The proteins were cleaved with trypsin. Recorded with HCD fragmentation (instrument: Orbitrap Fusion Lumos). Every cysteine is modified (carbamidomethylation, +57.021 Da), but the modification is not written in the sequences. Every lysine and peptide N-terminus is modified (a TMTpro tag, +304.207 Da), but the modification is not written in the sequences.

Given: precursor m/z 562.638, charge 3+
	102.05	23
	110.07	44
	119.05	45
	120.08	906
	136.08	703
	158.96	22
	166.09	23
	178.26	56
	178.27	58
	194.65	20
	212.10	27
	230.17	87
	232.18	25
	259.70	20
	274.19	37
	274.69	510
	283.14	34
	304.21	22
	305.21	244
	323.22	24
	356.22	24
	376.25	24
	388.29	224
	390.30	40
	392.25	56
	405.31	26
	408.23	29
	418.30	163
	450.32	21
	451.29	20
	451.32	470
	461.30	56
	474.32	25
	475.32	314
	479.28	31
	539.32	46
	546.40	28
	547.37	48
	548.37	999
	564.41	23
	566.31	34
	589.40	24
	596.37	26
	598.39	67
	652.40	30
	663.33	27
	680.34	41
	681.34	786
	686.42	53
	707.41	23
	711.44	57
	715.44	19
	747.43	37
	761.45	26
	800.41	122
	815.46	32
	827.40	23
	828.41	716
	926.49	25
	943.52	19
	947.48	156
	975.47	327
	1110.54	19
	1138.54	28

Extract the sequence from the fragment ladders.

The precursor ion (m/z 562.638, charge 3+) has a neutral mass of 1684.892 Da.

y ions: C-terminus first, starting mass water plus a proton (19.018):
y1 451.32: +432.30 = K(+304.21)
y2 548.37: +97.05 = P
y3 711.44: +163.07 = Y
Subtract the last y ion from the whole peptide (MH+): 974.46 = an open gap

The b-ion series, read from the N-terminus, with a start of 1.007 (one proton):
b1 392.25: +391.24 = S with the terminal +304.21
b2 479.28: +87.03 = S
b3 566.31: +87.03 = S
b4 681.34: +115.03 = D
b5 828.41: +147.07 = F
b6 975.47: +147.06 = F
b7 1138.54: +163.07 = Y
MH+ less water exceeds the last b ion by 529.35, corresponding to a mass that would fit K(+304.21) + P

Spectrum assigned to SSSDFFYPK (calc. 1684.896 Da).

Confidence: 99%
Explained peaks: immonium F = 120.08 | immonium Y = 136.08 | y2++ = 274.69 | intact tag = 305.21 | y3++ = 356.22 | b1 = 392.25 | a2 = 451.29 | y1 = 451.32 | b2 = 479.28 | y2 = 548.37 | b3 = 566.31 | b4-H2O = 663.33 | b4 = 681.34 | y3 = 711.44 | a5 = 800.41 | b5 = 828.41 | a6 = 947.48 | b6 = 975.47 | a7 = 1110.54 | b7 = 1138.54